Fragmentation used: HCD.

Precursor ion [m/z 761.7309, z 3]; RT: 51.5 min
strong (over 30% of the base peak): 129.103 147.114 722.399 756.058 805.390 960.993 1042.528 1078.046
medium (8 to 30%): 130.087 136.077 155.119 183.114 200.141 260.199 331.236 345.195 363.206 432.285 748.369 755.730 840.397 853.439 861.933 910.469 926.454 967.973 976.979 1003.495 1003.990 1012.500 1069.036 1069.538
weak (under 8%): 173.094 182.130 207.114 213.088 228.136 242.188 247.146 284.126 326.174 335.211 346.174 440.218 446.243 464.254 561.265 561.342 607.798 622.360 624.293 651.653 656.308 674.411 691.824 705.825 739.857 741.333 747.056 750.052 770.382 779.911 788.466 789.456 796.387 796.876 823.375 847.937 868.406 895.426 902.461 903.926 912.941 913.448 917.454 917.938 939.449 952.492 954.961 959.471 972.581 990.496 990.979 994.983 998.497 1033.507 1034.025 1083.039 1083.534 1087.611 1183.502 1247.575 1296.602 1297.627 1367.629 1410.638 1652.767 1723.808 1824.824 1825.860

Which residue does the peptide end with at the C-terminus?
Lysine, i.e. K.

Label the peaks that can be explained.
{"147.114": "y1", "260.199": "y2", "331.236": "y3", "432.285": "y4", "674.411": "y6", "972.581": "y9", "1087.611": "y10", "622.360": "y11 2+", "722.399": "y13 2+", "779.911": "y14 2+", "910.469": "y16 2+", "960.993": "y17 2+", "1042.528": "y18 2+", "1078.046": "y19 2+", "200.141": "b2", "363.206": "b3", "464.254": "b4", "840.397": "b7", "656.308": "b11 2+", "691.824": "b12 2+", "748.369": "b13 2+", "805.390": "b14 2+", "861.933": "b15 2+", "926.454": "b16 2+", "976.979": "b17 2+", "1012.500": "b18 2+", "1069.036": "b19 2+", "129.103": "y1-H2O", "130.087": "y1-NH3", "242.188": "y2-H2O", "1069.538": "y19-NH3 2+", "182.130": "b2-H2O", "183.114": "b2-NH3", "345.195": "b3-H2O", "446.243": "b4-H2O", "823.375": "b7-NH3", "739.857": "b13-NH3 2+", "796.387": "b14-H2O 2+", "796.876": "b14-NH3 2+", "917.454": "b16-H2O 2+", "917.938": "b16-NH3 2+", "967.973": "b17-H2O 2+", "1003.495": "b18-H2O 2+", "1003.990": "b18-NH3 2+", "335.211": "a3", "755.730": "p-H2O 3+", "756.058": "p-NH3 3+", "173.094": "int. TA", "228.136": "int. LN", "136.077": "imm(Y)"}

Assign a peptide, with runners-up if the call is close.
KAYTNFDAERDALNIETAIK
Match confidence: confident, 99%